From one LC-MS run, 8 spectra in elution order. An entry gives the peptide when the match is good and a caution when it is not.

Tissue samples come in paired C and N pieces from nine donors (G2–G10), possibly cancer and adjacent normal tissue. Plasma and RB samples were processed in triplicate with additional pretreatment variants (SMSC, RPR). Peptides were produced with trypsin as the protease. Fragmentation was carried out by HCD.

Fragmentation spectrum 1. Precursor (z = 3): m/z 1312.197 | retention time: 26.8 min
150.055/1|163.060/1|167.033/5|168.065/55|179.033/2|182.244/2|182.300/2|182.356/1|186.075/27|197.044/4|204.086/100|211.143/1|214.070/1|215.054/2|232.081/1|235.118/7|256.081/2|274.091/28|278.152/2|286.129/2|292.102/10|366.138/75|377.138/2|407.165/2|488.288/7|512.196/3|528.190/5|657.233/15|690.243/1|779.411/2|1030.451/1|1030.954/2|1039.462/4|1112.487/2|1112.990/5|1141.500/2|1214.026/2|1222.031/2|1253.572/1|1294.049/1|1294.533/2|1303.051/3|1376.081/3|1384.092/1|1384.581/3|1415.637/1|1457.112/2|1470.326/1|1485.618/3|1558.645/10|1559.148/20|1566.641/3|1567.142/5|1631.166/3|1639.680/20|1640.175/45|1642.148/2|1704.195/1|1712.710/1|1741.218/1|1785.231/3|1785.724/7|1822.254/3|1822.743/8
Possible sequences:
1) HPC[Carbamidomethyl]N[Glycan:HexNAc4Hex5Fuc1NeuAc1]ITEEDYQPLMK | fairly confident, 90%
Bonds covered: 5 of 14
Fragment ions:
  168.07 HexNAc-2H2O oxonium
  186.08 HexNAc-H2O oxonium
  204.09 HexNAc oxonium
  211.14 internal PL
  235.12 b2
  274.09 NeuAc-H2O oxonium
  278.15 y2
  292.10 NeuAc oxonium
  366.14 HexHexNAc oxonium
  377.14 b3-H2O
  488.29 y4
  512.20 HexHexNAcFuc oxonium
  528.19 Hex2HexNAc oxonium
  657.23 HexHexNAcNeuAc oxonium
  779.41 y6
  1039.46 Y1++
  1112.49 Y1+Fuc++
  1112.99 Y1+Fuc++ isotope
  1214.03 Y2+Fuc++
  1222.03 Y3++
  1253.57 y10
  1303.05 Y4++

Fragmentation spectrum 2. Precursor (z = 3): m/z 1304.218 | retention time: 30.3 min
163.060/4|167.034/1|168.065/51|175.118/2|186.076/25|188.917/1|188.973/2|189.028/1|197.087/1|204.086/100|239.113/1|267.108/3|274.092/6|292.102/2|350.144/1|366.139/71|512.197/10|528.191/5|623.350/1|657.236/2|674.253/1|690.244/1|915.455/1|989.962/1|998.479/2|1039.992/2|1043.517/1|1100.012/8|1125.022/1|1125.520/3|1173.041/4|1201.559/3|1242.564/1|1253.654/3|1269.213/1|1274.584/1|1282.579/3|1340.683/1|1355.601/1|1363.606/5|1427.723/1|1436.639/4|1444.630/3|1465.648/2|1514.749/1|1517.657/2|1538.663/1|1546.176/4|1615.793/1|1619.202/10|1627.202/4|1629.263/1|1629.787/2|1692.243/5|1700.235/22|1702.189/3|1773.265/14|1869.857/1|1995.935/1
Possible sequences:
1) HENTSSSPIQYEFSLTR with an N-glycan of about 1915 Da, composition not settled | fairly confident, 90%
Fragment ions:
  168.07 HexNAc-2H2O oxonium
  175.12 y1
  186.08 HexNAc-H2O oxonium
  204.09 HexNAc oxonium
  239.11 a2
  267.11 b2
  366.14 HexHexNAc oxonium
  512.20 HexHexNAcFuc oxonium
  528.19 Hex2HexNAc oxonium
  623.35 y5
  915.46 y7
  998.48 Y0++
  1043.52 y8
  1100.01 Y1++
  1173.04 Y1+Fuc++
  1201.56 Y2++
  1253.65 y10
  1274.58 Y2+Fuc++
  1282.58 Y3++
  1340.68 y11
  1363.61 Y4++
  1427.72 y12
  1444.63 Y5++
  1514.75 y13
  1615.79 y14
  1995.94 Y0

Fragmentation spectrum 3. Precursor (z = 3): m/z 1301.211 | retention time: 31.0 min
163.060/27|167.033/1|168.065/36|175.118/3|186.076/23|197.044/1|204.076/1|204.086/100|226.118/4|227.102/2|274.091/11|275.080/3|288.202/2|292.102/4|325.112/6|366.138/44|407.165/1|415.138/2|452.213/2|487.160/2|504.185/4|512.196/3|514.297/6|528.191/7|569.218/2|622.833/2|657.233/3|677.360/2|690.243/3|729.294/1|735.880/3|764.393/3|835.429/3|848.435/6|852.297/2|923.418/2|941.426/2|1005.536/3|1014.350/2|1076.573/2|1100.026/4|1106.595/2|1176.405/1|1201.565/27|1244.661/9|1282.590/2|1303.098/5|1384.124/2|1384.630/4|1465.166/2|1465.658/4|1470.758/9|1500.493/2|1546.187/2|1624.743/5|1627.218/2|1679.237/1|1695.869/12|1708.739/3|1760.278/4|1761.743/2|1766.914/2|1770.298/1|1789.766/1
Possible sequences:
1) NC[Carbamidomethyl]SAAPQPEPAAGLASYPELR, glycosylated (about 1703 Da of glycan, composition uncertain) | fairly confident, 90%
Fragment ions:
  168.07 HexNAc-2H2O oxonium
  175.12 y1
  186.08 HexNAc-H2O oxonium
  204.09 HexNAc oxonium
  226.12 internal PQ
  227.10 internal PE
  275.08 b2
  288.20 y2
  366.14 HexHexNAc oxonium
  415.14 b4-H2O
  452.21 internal PQPE
  487.16 b5-NH3
  504.19 b5
  514.30 y4
  528.19 Hex2HexNAc oxonium
  622.83 y12++
  677.36 y5
  729.29 b7
  735.88 y14++
  764.39 y6
  835.43 y7
  848.44 y16++
  1005.54 y9
  1076.57 y10
  1100.03 Y0++
  1201.57 Y1++
  1244.66 y12
  1303.10 Y2++
  1384.12 Y3++
  1384.63 Y3++ isotope
  1465.17 Y4++
  1465.66 Y4++ isotope
  1470.76 y14
  1546.19 Y5++
  1695.87 y16
  1766.91 y17

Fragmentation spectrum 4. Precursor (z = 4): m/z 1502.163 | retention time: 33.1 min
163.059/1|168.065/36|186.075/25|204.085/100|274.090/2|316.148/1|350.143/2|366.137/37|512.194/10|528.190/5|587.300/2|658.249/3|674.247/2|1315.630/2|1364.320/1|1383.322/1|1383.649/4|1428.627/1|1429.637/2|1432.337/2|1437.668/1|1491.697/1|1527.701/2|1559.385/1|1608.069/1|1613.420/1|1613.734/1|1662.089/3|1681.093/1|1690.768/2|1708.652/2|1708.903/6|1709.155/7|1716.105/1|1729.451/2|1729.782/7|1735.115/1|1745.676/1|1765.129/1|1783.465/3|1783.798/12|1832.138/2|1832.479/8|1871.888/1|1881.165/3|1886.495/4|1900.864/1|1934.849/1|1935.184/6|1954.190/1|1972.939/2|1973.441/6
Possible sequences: none found

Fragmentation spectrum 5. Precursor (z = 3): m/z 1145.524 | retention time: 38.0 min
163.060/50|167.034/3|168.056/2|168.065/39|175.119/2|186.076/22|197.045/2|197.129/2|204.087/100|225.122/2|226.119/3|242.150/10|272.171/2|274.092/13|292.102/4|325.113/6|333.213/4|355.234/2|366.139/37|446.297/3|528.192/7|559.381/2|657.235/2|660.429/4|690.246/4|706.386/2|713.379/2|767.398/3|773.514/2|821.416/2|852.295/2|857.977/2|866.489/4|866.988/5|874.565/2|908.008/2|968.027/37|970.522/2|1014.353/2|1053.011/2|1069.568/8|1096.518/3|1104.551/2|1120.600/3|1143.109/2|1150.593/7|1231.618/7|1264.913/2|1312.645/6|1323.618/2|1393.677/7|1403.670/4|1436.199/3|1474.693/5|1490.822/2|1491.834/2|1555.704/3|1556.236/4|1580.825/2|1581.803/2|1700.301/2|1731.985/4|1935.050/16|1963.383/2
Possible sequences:
1) LQLSNGNMTLTLLSVK, glycosylated (about 1703 Da of glycan, composition uncertain) | fairly confident, 90%
Fragment ions:
  168.07 HexNAc-2H2O oxonium
  186.08 HexNAc-H2O oxonium
  204.09 HexNAc oxonium
  225.12 b2-NH3
  242.15 b2
  333.21 y3
  355.23 b3
  366.14 HexHexNAc oxonium
  446.30 y4
  528.19 Hex2HexNAc oxonium
  559.38 y5
  660.43 y6
  713.38 Y2+++
  767.40 Y3+++
  773.51 y7
  821.42 Y4+++
  866.49 Y0++
  866.99 Y0++ isotope
  874.57 y8
  968.03 Y1++
  1069.57 Y2++
  1150.59 Y3++
  1231.62 Y4++
  1312.65 Y5++
  1490.82 y14
  1491.83 y14 isotope
  1935.05 Y1

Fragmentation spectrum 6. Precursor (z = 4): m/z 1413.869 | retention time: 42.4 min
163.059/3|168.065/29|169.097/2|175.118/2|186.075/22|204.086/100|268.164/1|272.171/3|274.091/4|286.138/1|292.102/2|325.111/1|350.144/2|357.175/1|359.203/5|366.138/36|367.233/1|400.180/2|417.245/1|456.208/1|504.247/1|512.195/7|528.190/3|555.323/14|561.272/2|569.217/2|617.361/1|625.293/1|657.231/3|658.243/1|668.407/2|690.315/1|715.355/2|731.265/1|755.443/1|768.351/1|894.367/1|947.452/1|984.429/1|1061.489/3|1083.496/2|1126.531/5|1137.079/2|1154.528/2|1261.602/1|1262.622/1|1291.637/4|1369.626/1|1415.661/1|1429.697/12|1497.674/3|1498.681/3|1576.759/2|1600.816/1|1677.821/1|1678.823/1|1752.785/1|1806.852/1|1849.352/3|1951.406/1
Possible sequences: unknown

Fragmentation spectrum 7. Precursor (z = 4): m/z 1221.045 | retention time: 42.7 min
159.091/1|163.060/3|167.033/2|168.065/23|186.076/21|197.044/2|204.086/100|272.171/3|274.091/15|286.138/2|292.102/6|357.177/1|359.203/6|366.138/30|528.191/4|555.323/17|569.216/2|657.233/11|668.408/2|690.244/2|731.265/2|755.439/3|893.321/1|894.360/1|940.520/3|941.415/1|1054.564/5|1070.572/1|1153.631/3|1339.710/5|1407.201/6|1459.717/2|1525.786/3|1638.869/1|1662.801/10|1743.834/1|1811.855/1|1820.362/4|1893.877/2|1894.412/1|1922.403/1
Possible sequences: unidentified

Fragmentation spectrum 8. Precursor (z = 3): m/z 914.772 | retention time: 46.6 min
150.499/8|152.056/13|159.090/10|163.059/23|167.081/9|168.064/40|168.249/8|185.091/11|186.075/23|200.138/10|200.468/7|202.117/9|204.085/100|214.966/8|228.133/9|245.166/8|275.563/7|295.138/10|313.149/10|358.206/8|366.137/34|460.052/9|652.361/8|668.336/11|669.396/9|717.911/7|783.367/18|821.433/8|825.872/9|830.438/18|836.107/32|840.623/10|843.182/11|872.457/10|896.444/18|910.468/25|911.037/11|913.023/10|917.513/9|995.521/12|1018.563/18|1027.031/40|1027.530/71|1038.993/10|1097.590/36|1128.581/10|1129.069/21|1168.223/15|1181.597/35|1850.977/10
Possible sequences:
1) LN[Glycan:HexNAc2Hex3]ITNIWVLDYFGGPK | fairly confident, 90%
Bonds covered: 7 of 15
Fragment ions:
  159.09 imm. W
  168.06 HexNAc-2H2O oxonium
  186.08 HexNAc-H2O oxonium
  200.14 a2
  204.09 HexNAc oxonium
  228.13 b2
  358.21 y4
  366.14 HexHexNAc oxonium
  652.36 b6-NH3
  668.34 y6
  669.40 b6
  783.37 y7
  896.44 y8
  995.52 y9
  1027.03 Y1++
  1027.53 Y1++ isotope
  1128.58 Y2++
  1181.60 y10